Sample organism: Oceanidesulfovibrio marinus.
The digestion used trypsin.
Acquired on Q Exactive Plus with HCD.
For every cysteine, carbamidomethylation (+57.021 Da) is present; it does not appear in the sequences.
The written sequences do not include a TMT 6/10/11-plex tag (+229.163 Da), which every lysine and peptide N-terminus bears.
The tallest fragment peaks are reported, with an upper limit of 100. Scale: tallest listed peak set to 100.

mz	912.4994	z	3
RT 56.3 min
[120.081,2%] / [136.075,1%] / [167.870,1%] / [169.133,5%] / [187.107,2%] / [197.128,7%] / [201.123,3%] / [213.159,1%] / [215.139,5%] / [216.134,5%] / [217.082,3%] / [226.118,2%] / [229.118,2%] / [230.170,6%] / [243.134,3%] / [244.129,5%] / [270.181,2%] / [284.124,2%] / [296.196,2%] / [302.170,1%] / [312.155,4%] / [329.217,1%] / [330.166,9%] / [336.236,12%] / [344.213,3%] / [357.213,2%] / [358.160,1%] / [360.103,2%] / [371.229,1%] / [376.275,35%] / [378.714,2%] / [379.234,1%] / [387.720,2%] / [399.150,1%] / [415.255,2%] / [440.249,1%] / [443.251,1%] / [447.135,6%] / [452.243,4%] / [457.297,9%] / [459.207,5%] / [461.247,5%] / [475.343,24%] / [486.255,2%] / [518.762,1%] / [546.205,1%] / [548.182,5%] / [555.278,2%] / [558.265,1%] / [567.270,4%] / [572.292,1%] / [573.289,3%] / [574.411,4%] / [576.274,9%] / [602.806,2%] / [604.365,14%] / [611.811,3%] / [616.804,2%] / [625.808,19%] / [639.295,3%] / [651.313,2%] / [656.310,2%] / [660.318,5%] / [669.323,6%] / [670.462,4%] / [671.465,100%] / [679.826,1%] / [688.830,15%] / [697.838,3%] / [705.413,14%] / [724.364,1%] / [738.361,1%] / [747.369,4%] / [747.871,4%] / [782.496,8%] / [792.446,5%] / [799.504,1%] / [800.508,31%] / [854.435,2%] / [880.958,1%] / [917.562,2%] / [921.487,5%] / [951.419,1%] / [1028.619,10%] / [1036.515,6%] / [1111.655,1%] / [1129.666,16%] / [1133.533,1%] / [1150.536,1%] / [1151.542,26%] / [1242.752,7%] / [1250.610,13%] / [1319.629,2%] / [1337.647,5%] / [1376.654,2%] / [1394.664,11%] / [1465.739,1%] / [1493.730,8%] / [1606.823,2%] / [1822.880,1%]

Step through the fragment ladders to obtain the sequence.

The precursor sits at m/z 912.4994 with charge 3+, so the neutral mass is 2734.476 Da.

For the y series, read from the C-terminus and start from water plus a proton (19.018):
y1 376.275: +357.257 = K(+229.16)
y2 475.343: +99.068 = V
y3 574.411: +99.068 = V
y4 671.465: +97.054 = P
y5 800.508: +129.043 = E
y7 1028.619: +228.111 = a gap, perhaps D + L/I, or E + V, or M + P
y8 1129.666: +101.047 = T
y9 1242.752: +113.086 = L/I
Final y -> MH+: 1492.73 = a gap (residues unknown)

With a proton (1.007) as the starting point, the b ladder from the N-terminus reads:
b1 344.213: +343.206 = N with the terminal +229.16
b2 457.297: +113.084 = L/I
b3 604.365: +147.068 = F
b4 705.413: +101.048 = T
b5 792.446: +87.033 = S
b6 921.487: +129.041 = E
b7 1036.515: +115.028 = D
b8 1151.542: +115.027 = D
b9 1250.610: +99.068 = V
b10 1337.647: +87.037 = S
b11 1394.664: +57.017 = G
b12 1493.730: +99.066 = V
b13 1606.823: +113.093 = L/I
b15 1822.880: +216.057 = a gap, perhaps D + T, or E + S

Given the precursor mass, the b ion at 1822.880 and the y ion at 1028.619 break bonds that are 115.01 apart: D
Given the precursor mass, the b ion at 1822.880 and the y ion at 800.508 break bonds that are 113.10 apart: L/I

Spectrum assigned to NIFTSEDDVSGVITDIEPVVK (calc. 2734.468 Da). Caveat: nothing in these steps tells L from I.

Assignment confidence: 99%
Peak labels: 376.275 [y1] | 475.343 [y2] | 574.411 [y3] | 671.465 [y4] | 336.236 [y4(2+)] | 800.508 [y5] | 1028.619 [y7] | 1129.666 [y8] | 1242.752 [y9] | 344.213 [b1] | 457.297 [b2] | 604.365 [b3] | 705.413 [b4] | 792.446 [b5] | 921.487 [b6] | 1036.515 [b7] | 1151.542 [b8] | 1250.610 [b9] | 1337.647 [b10] | 1394.664 [b11] | 1493.730 [b12] | 1606.823 [b13] | 1822.880 [b15] | 782.496 [y5-H2O] | 1111.655 [y8-H2O] | 1133.533 [b8-H2O] | 1319.629 [b10-H2O] | 1376.654 [b11-H2O] | 1465.739 [a12] | 169.133 [internal-PV-CO] | 187.107 [internal-VS] | 197.128 [internal-PV] | 201.123 [internal-DI-CO] | 213.159 [internal-VI] | 215.139 [internal-IT] | 217.082 [internal-SE] | 226.118 [internal-VSG-H2O] | 229.118 [internal-DI] | 243.134 [internal-IE] | 244.129 [internal-VSG] | 270.181 [internal-GVI] | 296.196 [internal-PVV] | 312.155 [internal-ITD-H2O] | 330.166 [internal-ITD] | 357.213 [internal-SGVI] | 358.160 [internal-DIE] | 360.103 [internal-EDD] | 371.229 [internal-GVIT] | 443.251 [internal-ITDI] | 447.135 [internal-SEDD] | 459.207 [internal-TDIE] | 120.081 [imm(F)] | 230.170 [tag ion]